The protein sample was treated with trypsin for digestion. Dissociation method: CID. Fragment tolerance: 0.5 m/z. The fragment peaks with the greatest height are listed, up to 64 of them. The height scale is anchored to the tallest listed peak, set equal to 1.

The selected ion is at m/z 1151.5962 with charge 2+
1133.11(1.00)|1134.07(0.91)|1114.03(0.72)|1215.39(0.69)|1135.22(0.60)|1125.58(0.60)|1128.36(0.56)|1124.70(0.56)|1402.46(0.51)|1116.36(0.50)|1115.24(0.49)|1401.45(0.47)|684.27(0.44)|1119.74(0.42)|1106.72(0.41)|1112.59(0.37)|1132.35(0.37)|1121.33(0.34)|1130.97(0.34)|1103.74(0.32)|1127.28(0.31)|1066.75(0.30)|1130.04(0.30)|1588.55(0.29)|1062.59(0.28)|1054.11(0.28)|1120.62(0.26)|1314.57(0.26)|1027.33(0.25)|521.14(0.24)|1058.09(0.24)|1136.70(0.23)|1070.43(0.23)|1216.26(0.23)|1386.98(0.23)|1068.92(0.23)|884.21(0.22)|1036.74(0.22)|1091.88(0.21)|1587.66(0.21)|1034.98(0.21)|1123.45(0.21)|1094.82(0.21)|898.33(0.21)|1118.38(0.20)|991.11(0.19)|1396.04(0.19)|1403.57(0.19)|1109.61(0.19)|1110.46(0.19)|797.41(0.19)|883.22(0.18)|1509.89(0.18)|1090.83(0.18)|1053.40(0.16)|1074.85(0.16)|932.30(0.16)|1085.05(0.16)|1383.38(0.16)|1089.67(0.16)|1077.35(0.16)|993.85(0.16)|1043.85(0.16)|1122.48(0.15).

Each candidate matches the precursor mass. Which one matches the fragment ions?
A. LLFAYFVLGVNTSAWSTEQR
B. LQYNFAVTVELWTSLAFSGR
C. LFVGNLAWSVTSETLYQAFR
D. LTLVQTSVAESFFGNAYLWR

LFVGNLAWSVTSETLYQAFR, choice C.

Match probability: 98%
Assigned peaks:
mz,ion
521.14,y4
684.27,y5
797.41,y6
883.22,b8-H2O
884.21,b8-NH3
898.33,y7
1027.33,y8
1070.43,b10-NH3
1094.82,y19^2+
1215.39,y10
1216.26,y10 iso1
1314.57,y11
1401.45,y12
1402.46,y12 iso1
1587.66,y13